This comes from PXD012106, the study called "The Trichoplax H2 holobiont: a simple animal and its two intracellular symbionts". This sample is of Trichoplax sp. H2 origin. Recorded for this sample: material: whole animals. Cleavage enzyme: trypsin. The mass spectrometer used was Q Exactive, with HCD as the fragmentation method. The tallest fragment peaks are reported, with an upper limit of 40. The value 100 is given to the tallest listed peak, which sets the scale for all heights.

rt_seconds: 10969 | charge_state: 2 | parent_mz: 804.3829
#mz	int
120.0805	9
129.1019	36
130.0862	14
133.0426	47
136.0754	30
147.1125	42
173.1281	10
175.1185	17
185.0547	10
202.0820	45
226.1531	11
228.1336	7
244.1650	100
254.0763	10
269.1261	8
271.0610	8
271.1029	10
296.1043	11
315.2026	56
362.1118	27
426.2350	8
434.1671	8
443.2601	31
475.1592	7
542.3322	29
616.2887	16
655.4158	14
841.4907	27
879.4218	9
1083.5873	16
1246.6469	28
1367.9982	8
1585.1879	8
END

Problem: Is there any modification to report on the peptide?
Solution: Yes, it carries carbamidomethylation on C3.

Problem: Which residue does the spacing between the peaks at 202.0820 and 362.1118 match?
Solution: With a residue mass of 160.0306, cysteine (C) with carbamidomethylation matches the gap of 160.0298.

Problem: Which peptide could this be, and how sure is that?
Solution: SNC[Carbamidomethyl]YNQWLVQAPK
Estimated confidence: 99%
Close rivals: n/a

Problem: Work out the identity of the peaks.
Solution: 244.1650 [y2] | 315.2026 [y3] | 133.0426 [imm. C(cam)] | 202.0820 [b2] | 147.1125 [y1] | 129.1019 [y1-H2O] | 443.2601 [y4] | 136.0754 [imm. Y] | 542.3322 [y5] | 1246.6469 [y10] | 841.4907 [y7] | 362.1118 [b3] | 1083.5873 [y9] | 130.0862 [y1-NH3] | 655.4158 [y6] | 226.1531 [y2-H2O] | 185.0547 [b2-NH3] | 426.2350 [y4-NH3] | 228.1336 [int. VQ]